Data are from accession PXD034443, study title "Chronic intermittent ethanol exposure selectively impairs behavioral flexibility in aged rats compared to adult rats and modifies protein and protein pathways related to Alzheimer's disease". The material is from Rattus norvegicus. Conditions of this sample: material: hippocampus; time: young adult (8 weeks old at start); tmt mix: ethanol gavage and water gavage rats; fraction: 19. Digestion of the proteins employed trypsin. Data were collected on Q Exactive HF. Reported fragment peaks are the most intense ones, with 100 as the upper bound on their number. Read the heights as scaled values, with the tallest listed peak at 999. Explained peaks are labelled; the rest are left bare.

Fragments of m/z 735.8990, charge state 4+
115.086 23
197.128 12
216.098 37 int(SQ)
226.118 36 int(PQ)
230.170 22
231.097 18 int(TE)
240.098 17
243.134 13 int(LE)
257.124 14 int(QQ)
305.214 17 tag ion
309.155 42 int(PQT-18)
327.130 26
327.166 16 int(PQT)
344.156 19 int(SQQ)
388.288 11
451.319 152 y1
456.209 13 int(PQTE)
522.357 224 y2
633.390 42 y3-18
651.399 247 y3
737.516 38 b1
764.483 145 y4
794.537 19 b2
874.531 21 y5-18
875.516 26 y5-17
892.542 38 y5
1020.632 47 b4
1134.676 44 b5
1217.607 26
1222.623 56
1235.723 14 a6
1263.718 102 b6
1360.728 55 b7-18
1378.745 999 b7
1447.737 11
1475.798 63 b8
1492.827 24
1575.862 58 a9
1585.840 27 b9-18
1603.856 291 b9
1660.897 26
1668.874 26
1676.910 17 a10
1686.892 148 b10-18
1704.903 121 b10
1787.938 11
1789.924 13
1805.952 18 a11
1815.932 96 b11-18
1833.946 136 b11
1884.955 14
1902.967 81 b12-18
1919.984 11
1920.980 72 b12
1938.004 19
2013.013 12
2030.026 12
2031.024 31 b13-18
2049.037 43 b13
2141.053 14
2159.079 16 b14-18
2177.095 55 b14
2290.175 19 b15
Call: [+304.2071]-K[+304.2071]GPENEDPQTESQQLEAK[+304.2071]
Match confidence: 0.99
Next best: n/a
Mods: a TMTpro tag on the N-terminus, a TMTpro tag on K1 and a TMTpro tag on K18 | Elemental formula: C107[13C]21H209N27[15N]6O44 | Precursor mass error: +0.4 ppm | Share of listed intensity explained: 91% | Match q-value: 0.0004 | Precursor neutral mass: 2939.567 Da